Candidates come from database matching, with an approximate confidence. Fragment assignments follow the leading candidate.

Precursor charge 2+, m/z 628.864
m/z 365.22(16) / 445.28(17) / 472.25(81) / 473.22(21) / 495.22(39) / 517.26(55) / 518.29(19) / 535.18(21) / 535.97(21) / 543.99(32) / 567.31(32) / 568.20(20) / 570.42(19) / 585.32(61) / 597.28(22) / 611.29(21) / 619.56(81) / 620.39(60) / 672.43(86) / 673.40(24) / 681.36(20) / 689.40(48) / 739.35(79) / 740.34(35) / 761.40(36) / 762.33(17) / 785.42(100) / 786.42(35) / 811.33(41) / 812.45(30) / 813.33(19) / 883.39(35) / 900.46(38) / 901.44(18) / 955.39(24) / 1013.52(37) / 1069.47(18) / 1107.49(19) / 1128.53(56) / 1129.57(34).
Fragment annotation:
585.32 y5
672.43 y6 +S
785.42 y7 +L
900.46 y8 +D
1013.52 y9 +L
1128.53 y10 +D
567.31 b5-H2O
472.25 y4 or b4
619.56 prec-H2O 2+
673.40 y6 iso1
786.42 y7 iso1
901.44 y8 iso1
1129.57 y10 iso1
Rank 1: KDLDLSLPSIR
Conf.: 0.99
Other candidates: -
Calculated mass: 1255.7136 Da
Intensity explained: 46%
Bond coverage: 6 of 10
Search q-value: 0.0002
Protein match: Protein disulfide-isomerase (KP509_01G011100, A0A8T2VI33)
Location: 206-216
Precursor neutral mass: 1255.713 Da

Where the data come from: The sample was prepared from Ceratopteris richardii. Sample conditions: run type: fraction series; material: frond extract; extract: native extract, size exclusion chromatography. Protein digestion was performed with trypsin. Which instrument? Orbitrap Fusion. Fragment tolerance: 0.5 m/z.